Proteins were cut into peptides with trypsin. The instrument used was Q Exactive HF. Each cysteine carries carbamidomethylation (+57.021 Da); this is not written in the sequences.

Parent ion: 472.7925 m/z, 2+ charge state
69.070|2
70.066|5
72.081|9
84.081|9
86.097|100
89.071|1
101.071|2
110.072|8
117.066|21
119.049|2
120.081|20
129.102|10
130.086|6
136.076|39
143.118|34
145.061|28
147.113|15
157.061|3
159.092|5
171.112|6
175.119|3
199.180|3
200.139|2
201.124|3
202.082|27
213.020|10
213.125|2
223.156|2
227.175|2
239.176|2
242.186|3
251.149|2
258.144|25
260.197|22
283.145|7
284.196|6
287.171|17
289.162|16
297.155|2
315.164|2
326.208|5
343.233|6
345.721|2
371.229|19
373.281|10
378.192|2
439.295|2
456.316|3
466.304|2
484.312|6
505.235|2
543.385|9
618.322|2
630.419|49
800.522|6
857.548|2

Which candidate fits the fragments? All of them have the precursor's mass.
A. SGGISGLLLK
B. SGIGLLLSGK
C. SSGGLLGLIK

A

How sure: 99%
Peak identities: imm K-NH3 = 84.081, imm L/I = 86.097, a2 = 117.066, y1-H2O = 129.102, y1-NH3 = 130.086, internal GI-CO = 143.118, b2 = 145.061, y1 = 147.113, internal GI = 171.112, internal LL-CO = 199.180, internal IS = 201.124, b3 = 202.082, internal LL = 227.175, y2-H2O = 242.186, internal GIS = 258.144, y2 = 260.197, internal GLL = 284.196, a4 = 287.171, b4-H2O = 297.155, b4 = 315.164, internal ISGL = 371.229, y3 = 373.281, y5 = 543.385, y6 = 630.419, y8 = 800.522, y9 = 857.548